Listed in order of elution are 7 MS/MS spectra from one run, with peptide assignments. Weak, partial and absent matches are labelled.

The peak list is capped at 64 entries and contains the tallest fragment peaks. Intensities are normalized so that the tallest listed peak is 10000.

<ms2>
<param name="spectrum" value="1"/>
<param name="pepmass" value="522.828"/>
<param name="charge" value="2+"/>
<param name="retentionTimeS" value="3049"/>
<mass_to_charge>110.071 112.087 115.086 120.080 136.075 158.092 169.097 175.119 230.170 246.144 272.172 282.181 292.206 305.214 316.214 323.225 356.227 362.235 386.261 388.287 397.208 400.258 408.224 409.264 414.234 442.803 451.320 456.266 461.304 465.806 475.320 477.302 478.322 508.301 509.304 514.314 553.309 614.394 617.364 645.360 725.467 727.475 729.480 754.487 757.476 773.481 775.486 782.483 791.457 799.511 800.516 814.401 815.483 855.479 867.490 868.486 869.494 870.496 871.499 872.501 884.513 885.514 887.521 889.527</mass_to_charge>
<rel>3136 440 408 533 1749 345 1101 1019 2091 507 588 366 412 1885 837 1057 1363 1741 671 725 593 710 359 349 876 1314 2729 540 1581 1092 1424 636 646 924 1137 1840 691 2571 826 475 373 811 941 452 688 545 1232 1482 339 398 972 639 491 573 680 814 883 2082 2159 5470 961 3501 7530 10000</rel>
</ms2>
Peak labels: imm R-17 = 112.087, y1-17 = 158.092, y1 = 175.119, y2 = 272.172, cleaved tag = 305.214, b1 = 362.235, b2 = 475.320, precursor-17^2 = 514.314, y5-17 = 553.309, b5 = 773.481
Best candidate: (tmtpro)-GLQAVPR (low)

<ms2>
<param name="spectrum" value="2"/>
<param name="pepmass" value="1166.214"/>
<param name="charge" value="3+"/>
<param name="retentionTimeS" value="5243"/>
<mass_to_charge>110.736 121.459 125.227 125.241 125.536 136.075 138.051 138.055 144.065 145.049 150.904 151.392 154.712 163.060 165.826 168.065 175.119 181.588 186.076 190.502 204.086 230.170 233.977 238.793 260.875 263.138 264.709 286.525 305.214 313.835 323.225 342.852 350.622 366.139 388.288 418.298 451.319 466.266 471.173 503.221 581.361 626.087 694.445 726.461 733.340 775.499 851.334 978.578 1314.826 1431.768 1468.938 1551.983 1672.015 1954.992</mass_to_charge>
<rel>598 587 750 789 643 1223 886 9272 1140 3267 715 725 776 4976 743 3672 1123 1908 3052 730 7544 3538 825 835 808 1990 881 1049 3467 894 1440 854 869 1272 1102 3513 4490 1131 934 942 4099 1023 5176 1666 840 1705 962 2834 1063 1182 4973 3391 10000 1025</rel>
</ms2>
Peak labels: no ion series assigned
Best candidate: unidentified

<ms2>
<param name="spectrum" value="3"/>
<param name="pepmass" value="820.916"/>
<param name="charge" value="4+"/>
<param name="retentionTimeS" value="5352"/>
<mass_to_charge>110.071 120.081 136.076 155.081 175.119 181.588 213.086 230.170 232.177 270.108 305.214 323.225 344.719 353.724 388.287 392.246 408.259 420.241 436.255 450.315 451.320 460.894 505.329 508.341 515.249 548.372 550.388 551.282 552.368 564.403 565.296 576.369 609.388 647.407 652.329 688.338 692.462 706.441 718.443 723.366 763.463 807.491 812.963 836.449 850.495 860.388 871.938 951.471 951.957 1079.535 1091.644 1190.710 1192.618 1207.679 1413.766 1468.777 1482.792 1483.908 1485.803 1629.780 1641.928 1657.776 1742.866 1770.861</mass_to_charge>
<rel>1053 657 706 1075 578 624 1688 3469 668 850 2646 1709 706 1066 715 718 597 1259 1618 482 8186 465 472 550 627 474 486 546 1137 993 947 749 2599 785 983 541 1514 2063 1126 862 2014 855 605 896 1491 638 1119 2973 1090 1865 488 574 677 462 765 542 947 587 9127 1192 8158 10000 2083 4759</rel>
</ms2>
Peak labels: no ion series assigned
Best candidate: none found

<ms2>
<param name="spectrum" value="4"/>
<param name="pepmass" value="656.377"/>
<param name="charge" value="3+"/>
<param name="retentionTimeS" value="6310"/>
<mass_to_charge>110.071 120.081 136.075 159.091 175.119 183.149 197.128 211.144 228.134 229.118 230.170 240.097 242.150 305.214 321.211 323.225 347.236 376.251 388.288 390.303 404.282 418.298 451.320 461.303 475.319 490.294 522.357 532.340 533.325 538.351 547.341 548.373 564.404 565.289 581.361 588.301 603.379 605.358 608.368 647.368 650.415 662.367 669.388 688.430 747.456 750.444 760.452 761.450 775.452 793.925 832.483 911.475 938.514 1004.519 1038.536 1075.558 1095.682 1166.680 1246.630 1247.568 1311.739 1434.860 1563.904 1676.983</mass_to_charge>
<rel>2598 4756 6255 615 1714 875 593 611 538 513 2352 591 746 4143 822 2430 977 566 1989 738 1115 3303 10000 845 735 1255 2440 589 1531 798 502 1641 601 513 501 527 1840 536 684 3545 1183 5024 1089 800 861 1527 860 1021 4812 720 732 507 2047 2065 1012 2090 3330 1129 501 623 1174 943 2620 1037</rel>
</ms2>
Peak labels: no ion series assigned
Best candidate: unknown

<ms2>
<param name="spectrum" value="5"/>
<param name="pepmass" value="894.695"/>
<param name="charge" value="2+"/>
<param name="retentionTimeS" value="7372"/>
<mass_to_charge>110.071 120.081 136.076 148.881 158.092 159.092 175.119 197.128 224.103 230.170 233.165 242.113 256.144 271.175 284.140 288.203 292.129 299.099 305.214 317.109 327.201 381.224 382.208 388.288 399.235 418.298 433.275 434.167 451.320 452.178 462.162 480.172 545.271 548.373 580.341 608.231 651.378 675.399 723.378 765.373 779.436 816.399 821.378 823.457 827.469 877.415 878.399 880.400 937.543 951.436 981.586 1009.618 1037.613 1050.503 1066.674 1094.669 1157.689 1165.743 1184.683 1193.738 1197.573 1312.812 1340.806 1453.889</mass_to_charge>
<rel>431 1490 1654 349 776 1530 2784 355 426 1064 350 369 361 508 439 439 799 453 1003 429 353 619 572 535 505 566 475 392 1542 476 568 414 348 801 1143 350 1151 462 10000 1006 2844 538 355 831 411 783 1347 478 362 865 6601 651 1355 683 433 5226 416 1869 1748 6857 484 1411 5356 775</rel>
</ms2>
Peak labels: no ion series assigned
Best candidate: unidentified

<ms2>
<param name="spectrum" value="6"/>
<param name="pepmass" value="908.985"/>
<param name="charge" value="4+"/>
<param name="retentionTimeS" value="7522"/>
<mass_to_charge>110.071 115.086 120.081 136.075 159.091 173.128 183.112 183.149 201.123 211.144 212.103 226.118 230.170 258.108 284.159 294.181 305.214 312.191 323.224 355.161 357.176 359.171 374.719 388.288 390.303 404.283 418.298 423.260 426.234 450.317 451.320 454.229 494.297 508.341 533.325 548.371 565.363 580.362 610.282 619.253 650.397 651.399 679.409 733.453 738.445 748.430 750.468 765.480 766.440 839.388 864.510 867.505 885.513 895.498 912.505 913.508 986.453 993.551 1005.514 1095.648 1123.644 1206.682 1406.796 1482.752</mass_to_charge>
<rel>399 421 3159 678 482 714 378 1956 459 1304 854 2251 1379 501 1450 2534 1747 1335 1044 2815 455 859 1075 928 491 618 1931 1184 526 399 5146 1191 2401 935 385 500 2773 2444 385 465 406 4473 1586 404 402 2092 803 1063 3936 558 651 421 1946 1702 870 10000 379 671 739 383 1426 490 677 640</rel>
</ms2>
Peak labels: no ion series assigned
Best candidate: unknown

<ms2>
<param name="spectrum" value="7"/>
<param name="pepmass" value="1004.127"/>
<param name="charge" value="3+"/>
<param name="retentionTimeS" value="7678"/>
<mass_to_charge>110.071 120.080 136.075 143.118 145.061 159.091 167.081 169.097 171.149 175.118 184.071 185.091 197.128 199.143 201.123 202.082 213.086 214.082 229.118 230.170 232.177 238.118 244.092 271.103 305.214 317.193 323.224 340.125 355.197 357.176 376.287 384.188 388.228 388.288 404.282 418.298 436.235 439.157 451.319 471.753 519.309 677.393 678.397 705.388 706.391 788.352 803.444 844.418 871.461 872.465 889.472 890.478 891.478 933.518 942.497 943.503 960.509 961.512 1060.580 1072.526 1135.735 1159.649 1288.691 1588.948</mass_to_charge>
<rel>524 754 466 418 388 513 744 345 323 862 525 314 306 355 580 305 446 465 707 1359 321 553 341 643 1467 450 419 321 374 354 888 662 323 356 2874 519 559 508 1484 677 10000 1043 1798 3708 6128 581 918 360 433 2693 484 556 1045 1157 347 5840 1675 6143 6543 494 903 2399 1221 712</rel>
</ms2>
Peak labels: no ion series assigned
Best candidate: unidentified

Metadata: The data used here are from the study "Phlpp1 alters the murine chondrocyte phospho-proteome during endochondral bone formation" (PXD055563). The sample was prepared from Mus musculus. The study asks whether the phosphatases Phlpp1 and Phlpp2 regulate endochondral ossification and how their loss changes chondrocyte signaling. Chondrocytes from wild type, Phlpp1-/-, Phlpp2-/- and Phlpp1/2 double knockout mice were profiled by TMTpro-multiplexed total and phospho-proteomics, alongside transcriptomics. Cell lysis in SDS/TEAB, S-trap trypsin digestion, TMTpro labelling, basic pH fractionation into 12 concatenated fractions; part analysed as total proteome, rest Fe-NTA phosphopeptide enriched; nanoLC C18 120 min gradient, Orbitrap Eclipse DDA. Digestion: trypsin.